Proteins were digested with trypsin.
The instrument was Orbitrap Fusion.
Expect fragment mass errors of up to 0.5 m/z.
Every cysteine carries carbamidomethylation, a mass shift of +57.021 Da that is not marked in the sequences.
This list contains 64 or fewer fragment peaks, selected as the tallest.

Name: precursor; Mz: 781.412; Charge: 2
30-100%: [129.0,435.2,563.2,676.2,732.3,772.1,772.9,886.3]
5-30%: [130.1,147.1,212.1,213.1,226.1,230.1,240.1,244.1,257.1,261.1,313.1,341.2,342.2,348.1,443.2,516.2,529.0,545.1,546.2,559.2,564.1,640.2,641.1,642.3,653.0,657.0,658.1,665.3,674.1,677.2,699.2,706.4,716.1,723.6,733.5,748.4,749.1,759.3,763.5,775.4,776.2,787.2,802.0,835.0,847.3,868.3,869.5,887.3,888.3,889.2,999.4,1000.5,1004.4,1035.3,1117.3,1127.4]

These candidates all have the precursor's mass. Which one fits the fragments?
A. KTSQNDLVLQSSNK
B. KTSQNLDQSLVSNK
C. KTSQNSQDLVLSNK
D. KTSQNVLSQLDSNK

Best fit: A

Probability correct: 99%
Annotation: 129.0 -> y1-H2O, 676.2 -> y6, 435.2 -> y4, 772.1 -> p-H2O++, 886.3 -> b8, 563.2 -> y5, 775.4 -> y7, 888.3 -> y8, 348.1 -> y3, 261.1 -> y2, 230.1 -> b2, 1117.3 -> y10, 999.4 -> b9, 147.1 -> y1, 546.2 -> y5-NH3, 887.3 -> b8 isotope, 677.2 -> y6 isotope, 1000.5 -> b9 isotope, 674.1 -> b6, 1127.4 -> b10, 545.1 -> y5-H2O, 244.1 -> y2-NH3, 564.1 -> y5 isotope, 787.2 -> b7, 868.3 -> b8-H2O, 213.1 -> b2-NH3, 889.2 -> y8 isotope, 212.1 -> b2-H2O, 776.2 -> y7 isotope, 559.2 -> b5